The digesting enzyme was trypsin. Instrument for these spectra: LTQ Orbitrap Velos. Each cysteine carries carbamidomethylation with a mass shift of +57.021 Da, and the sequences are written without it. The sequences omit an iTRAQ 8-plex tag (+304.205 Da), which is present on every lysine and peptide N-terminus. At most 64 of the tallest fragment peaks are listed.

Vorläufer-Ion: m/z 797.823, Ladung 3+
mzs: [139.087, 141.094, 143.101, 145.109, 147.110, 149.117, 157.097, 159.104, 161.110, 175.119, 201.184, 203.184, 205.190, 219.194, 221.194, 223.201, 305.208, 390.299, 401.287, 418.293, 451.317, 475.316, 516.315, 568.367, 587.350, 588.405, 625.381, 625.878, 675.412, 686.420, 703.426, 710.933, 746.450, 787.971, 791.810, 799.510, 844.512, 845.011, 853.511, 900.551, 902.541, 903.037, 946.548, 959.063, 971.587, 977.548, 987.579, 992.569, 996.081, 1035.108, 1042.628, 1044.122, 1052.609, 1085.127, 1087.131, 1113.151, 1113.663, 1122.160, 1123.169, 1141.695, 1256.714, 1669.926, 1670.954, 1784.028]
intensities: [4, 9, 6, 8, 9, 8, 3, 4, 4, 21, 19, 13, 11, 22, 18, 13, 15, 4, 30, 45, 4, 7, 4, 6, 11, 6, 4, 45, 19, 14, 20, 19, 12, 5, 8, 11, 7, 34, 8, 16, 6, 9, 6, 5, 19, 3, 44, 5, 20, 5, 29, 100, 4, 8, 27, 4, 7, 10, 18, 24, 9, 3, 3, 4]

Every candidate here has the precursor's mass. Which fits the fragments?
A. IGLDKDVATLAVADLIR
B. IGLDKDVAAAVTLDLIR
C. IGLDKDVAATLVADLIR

C, IGLDKDVAATLVADLIR.

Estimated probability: 0.99
Assignments: [(175.119, "y1"), (401.287, "y3"), (516.315, "y4"), (587.350, "y5"), (686.420, "y6"), (799.510, "y7"), (900.551, "y8"), (971.587, "y9"), (1042.628, "y10"), (1141.695, "y11"), (1256.714, "y12"), (845.011, "y13++"), (902.541, "y14++"), (959.063, "y15++"), (987.579, "y16++"), (418.293, "b1"), (475.316, "b2"), (588.405, "b3"), (703.426, "b4"), (568.367, "b5++"), (625.878, "b6++"), (675.412, "b7++"), (710.933, "b8++"), (746.450, "b9++"), (853.511, "b11++"), (903.037, "b12++"), (996.081, "b14++"), (1052.609, "b15++"), (787.971, "b10-H2O++"), (844.512, "b11-H2O++"), (1044.122, "b15-NH3++"), (390.299, "a1"), (791.810, "parent-H2O+++")]